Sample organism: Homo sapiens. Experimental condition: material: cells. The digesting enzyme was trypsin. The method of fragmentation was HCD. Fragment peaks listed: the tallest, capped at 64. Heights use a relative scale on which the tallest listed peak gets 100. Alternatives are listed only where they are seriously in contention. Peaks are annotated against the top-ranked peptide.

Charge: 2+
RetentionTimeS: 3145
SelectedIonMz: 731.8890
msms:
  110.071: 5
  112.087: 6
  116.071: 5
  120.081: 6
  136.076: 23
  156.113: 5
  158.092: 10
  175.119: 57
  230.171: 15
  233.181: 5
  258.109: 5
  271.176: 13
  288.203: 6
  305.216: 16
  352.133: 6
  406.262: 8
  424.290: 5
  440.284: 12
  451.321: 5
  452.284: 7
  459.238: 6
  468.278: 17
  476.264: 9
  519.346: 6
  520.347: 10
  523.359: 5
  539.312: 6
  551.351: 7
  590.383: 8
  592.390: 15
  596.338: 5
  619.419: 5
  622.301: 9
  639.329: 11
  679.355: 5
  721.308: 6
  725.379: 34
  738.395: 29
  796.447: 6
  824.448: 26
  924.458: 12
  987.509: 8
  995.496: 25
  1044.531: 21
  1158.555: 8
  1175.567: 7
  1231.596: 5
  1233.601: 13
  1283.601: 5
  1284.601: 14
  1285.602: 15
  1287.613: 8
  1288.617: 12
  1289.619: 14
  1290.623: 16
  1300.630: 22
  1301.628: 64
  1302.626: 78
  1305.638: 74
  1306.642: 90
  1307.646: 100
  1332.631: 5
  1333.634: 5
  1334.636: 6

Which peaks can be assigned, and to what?
112.087 immonium R-NH3, 136.076 immonium Y, 158.092 y1-NH3, 175.119 y1, 258.109 internal AGE, 271.176 y2-NH3, 288.203 y2, 305.216 tag ion, 352.133 internal YGM, 440.284 a1, 459.238 y4-NH3, 468.278 b1, 476.264 y4, 539.312 b2, 596.338 b3, 622.301 y5-NH3, 639.329 y5, 725.379 b4, 738.395 y6, 796.447 a5, 824.448 b5, 924.458 y8, 987.509 b6, 995.496 y9, 1044.531 b7, 1175.567 b8

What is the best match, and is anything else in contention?
[TMTpro]-YAGEVYGMIR - 0.99